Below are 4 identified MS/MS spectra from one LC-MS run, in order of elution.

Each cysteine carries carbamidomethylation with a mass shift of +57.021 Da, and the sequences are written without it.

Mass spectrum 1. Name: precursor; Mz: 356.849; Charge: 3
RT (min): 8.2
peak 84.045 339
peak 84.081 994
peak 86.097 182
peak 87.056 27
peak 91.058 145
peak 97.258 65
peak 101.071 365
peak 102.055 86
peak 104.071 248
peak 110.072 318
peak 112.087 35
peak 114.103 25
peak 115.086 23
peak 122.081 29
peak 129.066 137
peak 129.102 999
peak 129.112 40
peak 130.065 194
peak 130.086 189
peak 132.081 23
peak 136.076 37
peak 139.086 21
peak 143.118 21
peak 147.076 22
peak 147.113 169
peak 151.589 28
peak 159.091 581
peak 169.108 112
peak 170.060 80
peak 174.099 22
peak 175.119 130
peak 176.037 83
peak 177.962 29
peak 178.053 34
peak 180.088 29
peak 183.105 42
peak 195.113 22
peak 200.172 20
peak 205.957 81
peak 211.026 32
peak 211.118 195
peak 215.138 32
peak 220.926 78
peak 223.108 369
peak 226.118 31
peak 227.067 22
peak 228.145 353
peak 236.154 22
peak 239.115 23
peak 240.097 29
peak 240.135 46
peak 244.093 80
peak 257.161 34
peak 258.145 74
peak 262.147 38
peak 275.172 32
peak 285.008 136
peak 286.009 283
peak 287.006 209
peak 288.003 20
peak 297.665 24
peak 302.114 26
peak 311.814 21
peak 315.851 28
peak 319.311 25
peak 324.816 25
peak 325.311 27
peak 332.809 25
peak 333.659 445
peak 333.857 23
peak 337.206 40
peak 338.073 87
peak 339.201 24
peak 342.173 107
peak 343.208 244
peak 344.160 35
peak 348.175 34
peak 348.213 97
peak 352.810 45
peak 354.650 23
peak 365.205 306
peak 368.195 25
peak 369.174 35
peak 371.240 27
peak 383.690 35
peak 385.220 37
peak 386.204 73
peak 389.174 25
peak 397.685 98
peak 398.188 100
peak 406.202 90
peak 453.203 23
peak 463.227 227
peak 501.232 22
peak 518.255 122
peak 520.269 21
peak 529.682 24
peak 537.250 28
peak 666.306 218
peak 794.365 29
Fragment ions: y1 +K at 147.11, y2 +Q at 275.17, y4 +DQ at 518.26, b2 +AR at 228.15, b3 +H at 365.21, b3++ at 183.11, b5 +WD at 666.31, b5++ at 333.66, b6 +Q at 794.37, b6++ at 397.69, y1-H2O at 129.10, y1-NH3 at 130.09, y2-H2O at 257.16, y2-NH3 at 258.15, y3-H2O at 385.22, y3-NH3 at 386.20, y4-NH3 at 501.23, y5-NH3++ at 344.16, b2-NH3 at 211.12, b3-NH3 at 348.18, b3-H2O++ at 174.10, b6-NH3++ at 389.17, b7-NH3++ at 453.20, a3 at 337.21, Q-NH3 immonium at 84.05, K-NH3 immonium at 84.08, Q immonium at 101.07, H immonium at 110.07, R-NH3 immonium at 112.09, R immonium at 129.11, W immonium at 159.09, b6++ isotope at 398.19
Proposed peptides:
1. ARHWDQQK 99%

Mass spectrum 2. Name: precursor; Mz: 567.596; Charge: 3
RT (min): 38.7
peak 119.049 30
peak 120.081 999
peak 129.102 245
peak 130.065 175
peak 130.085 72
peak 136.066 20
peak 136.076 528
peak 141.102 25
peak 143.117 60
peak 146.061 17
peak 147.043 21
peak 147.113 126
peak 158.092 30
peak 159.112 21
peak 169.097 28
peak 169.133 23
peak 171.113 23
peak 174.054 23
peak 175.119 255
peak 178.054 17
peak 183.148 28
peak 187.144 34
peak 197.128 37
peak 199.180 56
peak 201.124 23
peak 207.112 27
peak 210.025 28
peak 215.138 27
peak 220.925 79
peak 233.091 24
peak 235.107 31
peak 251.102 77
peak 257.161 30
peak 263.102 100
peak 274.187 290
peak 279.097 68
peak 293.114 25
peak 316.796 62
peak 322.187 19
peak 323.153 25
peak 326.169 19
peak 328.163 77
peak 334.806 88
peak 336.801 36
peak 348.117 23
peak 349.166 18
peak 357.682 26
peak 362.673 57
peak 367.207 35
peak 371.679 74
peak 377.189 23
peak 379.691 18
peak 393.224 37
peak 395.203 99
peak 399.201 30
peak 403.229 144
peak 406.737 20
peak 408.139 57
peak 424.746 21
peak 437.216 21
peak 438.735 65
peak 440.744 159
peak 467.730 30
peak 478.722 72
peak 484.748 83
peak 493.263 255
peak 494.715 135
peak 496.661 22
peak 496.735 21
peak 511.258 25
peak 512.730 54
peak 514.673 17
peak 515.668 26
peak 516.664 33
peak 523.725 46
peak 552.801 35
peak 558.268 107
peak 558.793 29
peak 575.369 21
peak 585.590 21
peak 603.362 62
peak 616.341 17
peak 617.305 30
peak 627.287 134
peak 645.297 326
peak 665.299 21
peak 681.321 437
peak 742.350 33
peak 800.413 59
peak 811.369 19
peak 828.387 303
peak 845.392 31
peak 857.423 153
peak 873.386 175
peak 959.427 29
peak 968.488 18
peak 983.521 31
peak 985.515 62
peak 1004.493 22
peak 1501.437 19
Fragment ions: y1 +R at 175.12, y2 +V at 274.19, y3 +E at 403.23, y7 at 959.43, b4 at 395.20, b5 +Y at 558.27, b6 +S at 645.30, b6++ at 323.15, b7 +P at 742.35, b7++ at 371.68, y1-NH3 at 158.09, y2-NH3 at 257.16, b4-H2O at 377.19, b6-H2O at 627.29, b7-H2O++ at 362.67, a4 at 367.21, a6 at 617.31, F immonium at 120.08, Y immonium at 136.08
Proposed peptides:
1. SGLHYSPM[Oxidation]FDFEVR 99%

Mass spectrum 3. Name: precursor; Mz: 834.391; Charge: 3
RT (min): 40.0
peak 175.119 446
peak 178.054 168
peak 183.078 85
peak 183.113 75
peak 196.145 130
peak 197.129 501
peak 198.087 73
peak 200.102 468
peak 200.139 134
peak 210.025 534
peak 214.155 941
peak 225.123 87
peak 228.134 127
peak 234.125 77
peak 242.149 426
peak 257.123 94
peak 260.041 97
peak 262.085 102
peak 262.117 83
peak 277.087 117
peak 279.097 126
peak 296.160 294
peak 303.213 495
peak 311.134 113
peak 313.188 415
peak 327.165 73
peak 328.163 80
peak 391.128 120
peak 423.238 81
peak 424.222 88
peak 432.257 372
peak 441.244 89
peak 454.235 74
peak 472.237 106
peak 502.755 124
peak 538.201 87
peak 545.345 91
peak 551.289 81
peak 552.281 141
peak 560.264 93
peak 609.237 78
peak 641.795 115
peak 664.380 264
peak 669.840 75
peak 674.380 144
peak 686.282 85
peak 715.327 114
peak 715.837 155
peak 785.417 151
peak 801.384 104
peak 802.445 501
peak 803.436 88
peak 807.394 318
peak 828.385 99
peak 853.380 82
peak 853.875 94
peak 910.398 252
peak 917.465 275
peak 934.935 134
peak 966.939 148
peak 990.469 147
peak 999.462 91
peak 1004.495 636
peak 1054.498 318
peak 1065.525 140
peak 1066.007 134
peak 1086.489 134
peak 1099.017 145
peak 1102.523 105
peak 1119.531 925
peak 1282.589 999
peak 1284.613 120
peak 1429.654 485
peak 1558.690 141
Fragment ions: y1 +R at 175.12, y2 +K at 303.21, y3 +E at 432.26, y4 +I at 545.35, y5 +E at 674.38, y6 +Q at 802.45, y7 +D at 917.47, y8 +S at 1004.50, y8++ at 502.76, y9 +D at 1119.53, y9++ at 560.26, y10 +Y at 1282.59, y10++ at 641.80, y11 +F at 1429.65, y11++ at 715.33, y12 +E at 1558.69, y13++ +M[Oxidation] at 853.38, y14++ +N at 910.40, y15++ +L at 966.94, b2 +QL at 242.15, b3 +A at 313.19, b4 +Q at 441.24, y6-NH3 at 785.42, y15-CH4SO++ at 934.94, y17-NH3++ at 1086.49, b2-NH3 at 225.12, b3-NH3 at 296.16, b4-H2O at 423.24, b4-NH3 at 424.22, b5-H2O at 551.29, b5-NH3 at 552.28, b6-H2O at 664.38, b9-H2O at 1054.50, a2 at 214.16, precursor-H2O+++ at 828.39, AQ internal at 200.10, LN-CO internal at 200.14, LN internal at 228.13, QQ internal at 257.12, NM[Oxidation] internal at 262.09, M[Oxidation]E internal at 277.09, YD internal at 279.10, AQQ internal at 328.16, NM[Oxidation]E internal at 391.13, y13++ isotope at 853.88
Proposed peptides:
1. QLAQQLNM[Oxidation]EFYDSDQEIEKR 99%

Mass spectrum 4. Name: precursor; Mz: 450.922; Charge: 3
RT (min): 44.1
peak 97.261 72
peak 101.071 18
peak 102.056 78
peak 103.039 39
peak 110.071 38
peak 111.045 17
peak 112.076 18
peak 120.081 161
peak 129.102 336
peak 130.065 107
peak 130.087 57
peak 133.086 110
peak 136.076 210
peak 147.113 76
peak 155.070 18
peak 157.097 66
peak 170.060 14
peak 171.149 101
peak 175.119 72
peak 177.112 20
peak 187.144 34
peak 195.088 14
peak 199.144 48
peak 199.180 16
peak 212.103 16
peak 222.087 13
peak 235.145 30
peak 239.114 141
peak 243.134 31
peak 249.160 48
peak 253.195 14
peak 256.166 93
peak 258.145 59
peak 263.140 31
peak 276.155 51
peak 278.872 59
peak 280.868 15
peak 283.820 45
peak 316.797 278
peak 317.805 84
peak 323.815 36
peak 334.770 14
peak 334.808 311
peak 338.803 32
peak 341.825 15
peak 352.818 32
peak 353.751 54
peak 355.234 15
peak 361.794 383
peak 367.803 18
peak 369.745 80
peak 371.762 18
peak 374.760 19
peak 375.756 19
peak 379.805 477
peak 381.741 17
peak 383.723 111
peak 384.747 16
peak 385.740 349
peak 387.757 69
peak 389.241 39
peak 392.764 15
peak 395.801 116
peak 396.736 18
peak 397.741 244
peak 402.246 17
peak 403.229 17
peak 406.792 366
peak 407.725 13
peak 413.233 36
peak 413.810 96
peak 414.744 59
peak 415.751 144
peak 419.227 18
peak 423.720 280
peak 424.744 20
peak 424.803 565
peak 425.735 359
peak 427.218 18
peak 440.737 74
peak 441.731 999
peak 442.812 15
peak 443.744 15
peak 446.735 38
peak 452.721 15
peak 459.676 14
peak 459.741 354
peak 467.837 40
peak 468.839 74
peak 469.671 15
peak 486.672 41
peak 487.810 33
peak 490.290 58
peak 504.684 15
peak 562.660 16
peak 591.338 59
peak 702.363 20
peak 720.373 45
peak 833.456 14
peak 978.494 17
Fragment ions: y1 +K at 147.11, y2 +E at 276.16, y3 +I at 389.24, y4 +T at 490.29, y5 +T at 591.34, y6 +E at 720.37, y7 +L at 833.46, b2 +GV at 157.10, b3 +V at 256.17, b4 +V at 355.23, y1-NH3 at 130.09, y2-H2O at 258.15, y6-H2O at 702.36, a2 at 129.10, E immonium at 102.06, Y immonium at 136.08
Proposed peptides:
1. GVVVYLETTIEK 90%

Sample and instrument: The protein sample was treated with trypsin for digestion. Fragmentation by HCD.